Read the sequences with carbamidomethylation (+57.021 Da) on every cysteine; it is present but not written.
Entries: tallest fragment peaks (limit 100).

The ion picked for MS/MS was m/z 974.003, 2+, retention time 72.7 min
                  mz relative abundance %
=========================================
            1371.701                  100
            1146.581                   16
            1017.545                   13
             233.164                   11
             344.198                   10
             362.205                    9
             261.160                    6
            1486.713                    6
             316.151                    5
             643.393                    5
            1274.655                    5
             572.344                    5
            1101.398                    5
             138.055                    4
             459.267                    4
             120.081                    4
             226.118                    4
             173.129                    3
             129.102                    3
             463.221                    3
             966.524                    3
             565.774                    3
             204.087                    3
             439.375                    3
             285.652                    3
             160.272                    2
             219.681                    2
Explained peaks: 1371.70 y12 | 1146.58 y10 | 1017.55 y9 | 233.16 a2 | 344.20 b3-H2O | 362.21 b3 | 261.16 b2 | 1486.71 y13 | 316.15 int. TVD | 643.39 y6 | 1274.66 y11 | 572.34 y5 | 459.27 y4 | 120.08 imm F | 226.12 int. PQ
First choice: LFTVDPQECTIALANVR (0.99)
Explained intensity: 84% | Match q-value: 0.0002

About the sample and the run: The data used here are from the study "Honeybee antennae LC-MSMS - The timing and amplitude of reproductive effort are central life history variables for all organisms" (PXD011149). Organism(s): Apis mellifera. Peptides were generated by digestion with trypsin. The instrument used was Q Exactive.